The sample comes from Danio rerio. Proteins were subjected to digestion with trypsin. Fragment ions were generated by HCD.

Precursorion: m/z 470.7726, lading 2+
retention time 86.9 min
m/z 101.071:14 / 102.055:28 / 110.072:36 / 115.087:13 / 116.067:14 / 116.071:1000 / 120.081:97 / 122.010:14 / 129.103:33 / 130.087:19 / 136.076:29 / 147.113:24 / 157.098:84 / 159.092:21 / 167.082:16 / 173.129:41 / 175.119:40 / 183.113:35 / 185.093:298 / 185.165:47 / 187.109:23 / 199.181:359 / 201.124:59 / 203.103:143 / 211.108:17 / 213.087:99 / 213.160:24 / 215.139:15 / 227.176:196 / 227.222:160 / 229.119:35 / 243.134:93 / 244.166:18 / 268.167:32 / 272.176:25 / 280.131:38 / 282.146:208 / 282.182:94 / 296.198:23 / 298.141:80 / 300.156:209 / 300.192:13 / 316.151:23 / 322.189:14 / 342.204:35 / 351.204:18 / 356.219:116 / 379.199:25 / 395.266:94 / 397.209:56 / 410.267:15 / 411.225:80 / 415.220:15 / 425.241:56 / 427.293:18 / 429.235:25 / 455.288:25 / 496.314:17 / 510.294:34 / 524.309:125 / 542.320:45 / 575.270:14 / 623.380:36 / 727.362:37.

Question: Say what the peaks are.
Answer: y(1)+ = 116.071, y(2)+ = 203.103, y(3)+ = 300.156, b(2)+ = 227.176, b(3)+ = 356.219, b(4)+ = 455.288, b(5)+ = 542.320, y(2)-H2O+ = 185.093, y(3)-H2O+ = 282.146, b(5)-H2O+ = 524.309, b(6)-H2O+ = 623.380, a(2)+ = 199.181, a(4)+ = 427.293, internal-VS = 187.109, internal-EV-CO = 201.124, internal-EV-H2O = 211.108, internal-LE-CO = 215.139, internal-EV = 229.119, internal-LE = 243.134, internal-EVS-H2O = 298.141, internal-EVS = 316.151, internal-LEV = 342.204, internal-EVSV = 415.220, internal-LEVS = 429.235, E immonium = 102.055

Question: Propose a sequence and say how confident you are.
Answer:
#1 LLEVSVPSP	0.99